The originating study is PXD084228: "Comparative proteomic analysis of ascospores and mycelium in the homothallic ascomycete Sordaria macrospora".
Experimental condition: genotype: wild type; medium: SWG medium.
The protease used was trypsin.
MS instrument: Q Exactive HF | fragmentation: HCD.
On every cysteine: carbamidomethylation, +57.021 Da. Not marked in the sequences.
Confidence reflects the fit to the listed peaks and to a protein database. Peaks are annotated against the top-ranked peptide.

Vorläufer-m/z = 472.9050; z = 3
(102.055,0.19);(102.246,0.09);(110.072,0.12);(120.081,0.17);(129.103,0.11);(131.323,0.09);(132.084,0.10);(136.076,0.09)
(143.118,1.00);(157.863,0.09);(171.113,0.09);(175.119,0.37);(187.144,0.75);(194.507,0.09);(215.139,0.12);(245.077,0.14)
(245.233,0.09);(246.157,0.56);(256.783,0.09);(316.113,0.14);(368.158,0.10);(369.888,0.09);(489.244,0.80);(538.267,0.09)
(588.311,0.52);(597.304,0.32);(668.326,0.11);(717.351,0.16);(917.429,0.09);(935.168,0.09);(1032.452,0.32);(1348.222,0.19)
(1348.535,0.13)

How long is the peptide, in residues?
13 residues.

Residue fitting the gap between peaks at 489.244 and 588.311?
The interval measures 99.067 and matches valine (V), residue mass 99.068.

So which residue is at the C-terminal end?
Arginine, R.

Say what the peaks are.
Imm-E = 102.055 | a2 = 143.118 | b2 = 171.113 | y1 = 175.119 | int LT-28 = 187.144 | int LT = 215.139 | int DE = 245.077 | y2 = 246.157 | int DEA = 316.113 | y4 = 489.244 | y5 = 588.311 | y6 = 717.351 | y8 = 917.429 | y9 = 1032.452

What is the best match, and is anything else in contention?
1. GLTIDEAEVNEAR 99%

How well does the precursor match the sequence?
theoretical_mz=472.9037; error=+2.8 ppm.

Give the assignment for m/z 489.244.
m/z 489.244: y4, the last 4 residues (NEAR), charge 1+.

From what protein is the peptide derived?
Alanine--tRNA ligase (ALA1, A0A8S8ZG11), residues 580 to 592.

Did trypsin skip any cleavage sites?
No site was missed.